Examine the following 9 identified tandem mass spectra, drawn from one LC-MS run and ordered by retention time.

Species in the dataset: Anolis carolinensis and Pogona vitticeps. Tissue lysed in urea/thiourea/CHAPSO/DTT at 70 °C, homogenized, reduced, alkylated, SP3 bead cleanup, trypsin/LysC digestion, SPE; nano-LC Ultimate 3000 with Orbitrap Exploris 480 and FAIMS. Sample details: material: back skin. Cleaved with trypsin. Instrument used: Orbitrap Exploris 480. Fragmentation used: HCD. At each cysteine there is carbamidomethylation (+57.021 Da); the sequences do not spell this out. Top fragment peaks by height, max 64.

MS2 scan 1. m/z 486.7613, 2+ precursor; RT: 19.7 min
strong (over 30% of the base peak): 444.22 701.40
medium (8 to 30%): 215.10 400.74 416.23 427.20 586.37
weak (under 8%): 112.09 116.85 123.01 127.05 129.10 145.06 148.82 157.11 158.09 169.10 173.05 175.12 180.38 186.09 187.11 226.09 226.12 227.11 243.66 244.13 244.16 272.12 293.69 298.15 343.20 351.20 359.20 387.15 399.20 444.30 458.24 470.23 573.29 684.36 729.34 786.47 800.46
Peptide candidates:
#1 GDVDVSRPK	95%
Fragment ions: y2 244.16, y5 586.37, y5^2 293.69, y6 701.40, y6^2 351.20, y7 800.46, y7^2 400.74, b2 173.05, b3 272.12, b4 387.15, b7 729.34, y1-H2O 129.10, y6-NH3 684.36, a2 145.06, internal VSR 343.20, internal DVSR 458.24, imm. R-NH3 112.09

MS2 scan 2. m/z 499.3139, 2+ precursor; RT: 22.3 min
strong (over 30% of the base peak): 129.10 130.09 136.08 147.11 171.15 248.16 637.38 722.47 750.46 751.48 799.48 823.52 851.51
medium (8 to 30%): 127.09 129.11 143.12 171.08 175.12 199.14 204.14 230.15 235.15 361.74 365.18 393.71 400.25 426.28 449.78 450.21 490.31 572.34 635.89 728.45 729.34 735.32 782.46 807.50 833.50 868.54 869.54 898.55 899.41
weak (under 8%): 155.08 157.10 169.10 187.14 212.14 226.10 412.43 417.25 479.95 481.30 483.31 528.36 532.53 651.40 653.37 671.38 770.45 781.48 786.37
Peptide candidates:
#1 VVARGPGLTK	99%
Fragment ions: y1 147.11, y2 248.16, y6 572.34, y7 728.45, y8 799.48, y8^2 400.25, y9 898.55, y9^2 449.78, b2 199.14, b4 426.28, b5 483.31, b7 637.38, b8 750.46, b9 851.51, y1-H2O 129.10, y1-NH3 130.09, y2-H2O 230.15, y8-H2O 781.48, y8-NH3 782.46, b9-H2O 833.50, b9-H2O^2 417.25, a2 171.15, a8 722.47, a9 823.52, prec-H2O^2 490.31, internal GP-CO 127.09, internal GP 155.08, imm. R 129.11

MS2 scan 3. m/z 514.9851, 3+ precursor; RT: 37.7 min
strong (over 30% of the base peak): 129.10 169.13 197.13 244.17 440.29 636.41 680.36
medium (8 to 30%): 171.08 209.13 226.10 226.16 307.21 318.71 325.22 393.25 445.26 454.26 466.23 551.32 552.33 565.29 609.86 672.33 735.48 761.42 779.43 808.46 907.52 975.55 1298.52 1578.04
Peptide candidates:
#1 KPVPEEKVPVPVPK	99%
Fragment ions: y2 244.17, y4 440.29, y6 636.41, y6^2 318.71, y7 735.48, y11^2 609.86, b2 226.16, b3 325.22, b5 551.32, b6 680.36, b7 808.46, b8 907.52, b8^2 454.26, b10^2 552.33, y1-H2O 129.10, b2-NH3 209.13, b3-H2O 307.21, b8-H2O^2 445.26, internal PV-CO 169.13, internal PV 197.13, internal VPVP 393.25

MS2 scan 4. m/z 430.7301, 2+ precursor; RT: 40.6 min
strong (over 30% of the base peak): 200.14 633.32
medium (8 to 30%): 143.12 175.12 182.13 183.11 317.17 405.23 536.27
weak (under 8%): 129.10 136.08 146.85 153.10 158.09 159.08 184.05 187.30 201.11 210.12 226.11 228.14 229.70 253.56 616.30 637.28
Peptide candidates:
#1 QVPMMVR	95%
Fragment ions: y1 175.12, y3 405.23, y4 536.27, y5 633.32, y5^2 317.17, b2 228.14, y1-NH3 158.09, b2-H2O 210.12, a2 200.14

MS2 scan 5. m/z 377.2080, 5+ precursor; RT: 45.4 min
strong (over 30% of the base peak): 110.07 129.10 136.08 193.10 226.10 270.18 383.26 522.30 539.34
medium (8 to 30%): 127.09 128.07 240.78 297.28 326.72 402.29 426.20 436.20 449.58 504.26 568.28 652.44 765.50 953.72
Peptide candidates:
#1 GYTTIHDTPMLLHVRK	90%
Fragment ions: y3 402.29, y4 539.34, y4^2 270.18, y5^2 326.72, y6 765.50, y6^2 383.26, y11^3 449.58, y1-H2O 129.10, b8-H2O^2 436.20, a2 193.10, imm. H 110.07, imm. Y 136.08

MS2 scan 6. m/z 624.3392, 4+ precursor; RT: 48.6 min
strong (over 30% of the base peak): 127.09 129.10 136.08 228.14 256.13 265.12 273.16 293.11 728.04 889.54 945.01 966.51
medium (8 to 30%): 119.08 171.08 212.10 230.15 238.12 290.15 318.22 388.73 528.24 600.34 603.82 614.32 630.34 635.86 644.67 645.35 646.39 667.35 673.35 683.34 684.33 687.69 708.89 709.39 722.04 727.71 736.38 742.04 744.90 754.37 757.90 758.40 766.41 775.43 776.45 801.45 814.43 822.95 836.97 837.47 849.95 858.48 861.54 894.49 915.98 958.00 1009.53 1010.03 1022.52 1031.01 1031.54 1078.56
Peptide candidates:
#1 QIRQIHIPGSSAQPNIASGYTQK	90%
Fragment ions: y6 683.34, y7 754.37, y10 1078.56, y11^2 603.82, b6 776.45, b6^2 388.73, b7 889.54, b13^2 708.89, b15^2 814.43, y1-H2O 129.10, b11-H2O^2 600.34, b12-H2O^2 635.86, a7 861.54, internal PGSSAQ 528.24, imm. Y 136.08, b13^2+i 709.39

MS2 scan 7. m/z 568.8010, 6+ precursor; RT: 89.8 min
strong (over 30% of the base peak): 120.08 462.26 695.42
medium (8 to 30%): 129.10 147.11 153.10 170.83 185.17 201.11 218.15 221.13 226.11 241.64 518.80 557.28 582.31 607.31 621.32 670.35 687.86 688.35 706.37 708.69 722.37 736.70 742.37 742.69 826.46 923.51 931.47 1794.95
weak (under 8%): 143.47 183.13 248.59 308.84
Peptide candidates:
#1 VLGRPKPDEMNHKMIDFDTFLPMLQHVAK	90%
Fragment ions: y1 147.11, y2 218.15, y6 695.42, y7 826.46, y8 923.51, y8^2 462.26, y9^2 518.80, b12^2 687.86, b16^2 931.47, b16^3 621.32, b17^3 670.35, b18^3 708.69, b19^3 742.37, y1-H2O 129.10, a2 185.17, internal PMLQH 607.31, imm. F 120.08

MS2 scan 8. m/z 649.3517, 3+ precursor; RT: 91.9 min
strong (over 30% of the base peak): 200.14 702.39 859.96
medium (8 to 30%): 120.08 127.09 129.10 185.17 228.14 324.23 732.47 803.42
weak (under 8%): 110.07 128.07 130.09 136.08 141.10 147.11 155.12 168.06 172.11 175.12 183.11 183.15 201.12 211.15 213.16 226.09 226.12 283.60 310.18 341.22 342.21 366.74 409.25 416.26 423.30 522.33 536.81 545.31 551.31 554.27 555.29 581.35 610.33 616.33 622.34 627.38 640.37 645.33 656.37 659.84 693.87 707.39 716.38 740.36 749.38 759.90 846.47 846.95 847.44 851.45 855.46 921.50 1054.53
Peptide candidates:
#1 NLLSDPSYRELIEQLR	99%
Fragment ions: y1 175.12, y3 416.26, y4 545.31, y11^2 702.39, y12^2 759.90, y13^2 803.42, y14^2 859.96, b2 228.14, b3 341.22, y11-NH3^2 693.87, y14-NH3^2 851.45, a2 200.14, internal LS-H2O 183.11, internal LS 201.12, imm. Y 136.08

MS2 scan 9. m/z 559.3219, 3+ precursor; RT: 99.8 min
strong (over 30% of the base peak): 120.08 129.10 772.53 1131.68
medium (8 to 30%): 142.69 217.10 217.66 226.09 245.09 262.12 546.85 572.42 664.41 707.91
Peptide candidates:
#1 FNSPVDMLSILLAKK	90%
Fragment ions: y5 572.42, y7 772.53, y10 1131.68, y12^2 664.41, y13^2 707.91, b2 262.12, y1-H2O 129.10, b2-NH3 245.09, imm. F 120.08